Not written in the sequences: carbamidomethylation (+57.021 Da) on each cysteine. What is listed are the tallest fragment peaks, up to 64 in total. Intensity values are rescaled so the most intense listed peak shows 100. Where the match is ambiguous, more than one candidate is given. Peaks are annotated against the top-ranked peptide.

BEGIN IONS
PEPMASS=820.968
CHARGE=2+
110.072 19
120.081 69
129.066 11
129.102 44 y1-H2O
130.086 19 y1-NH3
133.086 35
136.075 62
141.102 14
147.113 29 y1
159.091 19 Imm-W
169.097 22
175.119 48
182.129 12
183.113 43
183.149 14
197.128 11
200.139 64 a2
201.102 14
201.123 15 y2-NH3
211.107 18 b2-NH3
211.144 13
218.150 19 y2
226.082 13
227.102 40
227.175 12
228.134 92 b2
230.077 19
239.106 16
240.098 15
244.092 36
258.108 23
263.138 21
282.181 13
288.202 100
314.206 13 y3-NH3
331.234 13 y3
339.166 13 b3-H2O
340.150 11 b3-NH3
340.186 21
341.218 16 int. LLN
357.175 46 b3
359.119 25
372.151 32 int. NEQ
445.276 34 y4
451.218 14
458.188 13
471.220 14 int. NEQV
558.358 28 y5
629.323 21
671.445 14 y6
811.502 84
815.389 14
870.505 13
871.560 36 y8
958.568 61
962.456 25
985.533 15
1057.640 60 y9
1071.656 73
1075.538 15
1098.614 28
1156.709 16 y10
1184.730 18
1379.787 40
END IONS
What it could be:
#1 INEQVWSLLLNLAK [90%]
Mods: none | Molecular formula: C76H125N19O21

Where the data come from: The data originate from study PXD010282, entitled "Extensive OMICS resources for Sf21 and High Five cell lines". Species listed for the study: Spodoptera frugiperda and Trichoplusia ni. Sample conditions: strain: Sf21; material: cells; extract: tryptic peptides, high pH reversed-phase prefractionated; method: MaxQuant Andromeda peak list, HCD FTMS. Protease for the digest: trypsin. Fragment peaks have been charge-reduced to 1+ wherever their charge could be determined.